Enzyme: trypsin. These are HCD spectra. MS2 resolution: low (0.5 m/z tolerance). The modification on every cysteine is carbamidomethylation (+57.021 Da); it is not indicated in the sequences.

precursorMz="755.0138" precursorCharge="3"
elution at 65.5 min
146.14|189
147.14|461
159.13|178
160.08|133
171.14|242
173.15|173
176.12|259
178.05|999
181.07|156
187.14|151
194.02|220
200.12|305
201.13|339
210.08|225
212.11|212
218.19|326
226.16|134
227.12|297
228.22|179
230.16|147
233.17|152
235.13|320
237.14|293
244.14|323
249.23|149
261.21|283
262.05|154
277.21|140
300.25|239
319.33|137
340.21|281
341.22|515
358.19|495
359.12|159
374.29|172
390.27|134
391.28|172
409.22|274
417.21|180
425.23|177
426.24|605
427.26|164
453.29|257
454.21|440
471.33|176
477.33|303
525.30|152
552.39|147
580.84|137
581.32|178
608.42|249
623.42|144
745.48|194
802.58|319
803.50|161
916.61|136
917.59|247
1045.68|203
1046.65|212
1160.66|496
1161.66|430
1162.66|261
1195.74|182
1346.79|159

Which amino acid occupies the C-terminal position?
Lysine, symbol K.

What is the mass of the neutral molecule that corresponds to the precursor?
Using (m/z − 1.00728) × 3, the mass is 2262.020 Da.

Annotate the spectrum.
y1 = 147.14, y2-H2O = 200.12, y2-NH3 = 201.13, y2 = 218.19, b2-H2O = 226.16, b2-NH3 = 227.12, b2 = 244.14, y3 = 319.33, b3-H2O = 340.21, b3 = 358.19, b3 isotope = 359.12, y4 = 390.27, b4-H2O = 453.29, b4-NH3 = 454.21, b4 = 471.33, y5 = 477.33, b10^2 or b5-H2O = 552.39, y11^2 = 580.84, y6 = 608.42, b6-H2O = 623.42, y7 = 745.48, y8 = 802.58, y8 isotope = 803.50, y9 = 916.61, b8 = 917.59, y11 = 1160.66, y11 isotope = 1161.66, y13 = 1346.79

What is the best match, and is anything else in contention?
QDNIVAEFSVDENGHMSATAK (almost certain)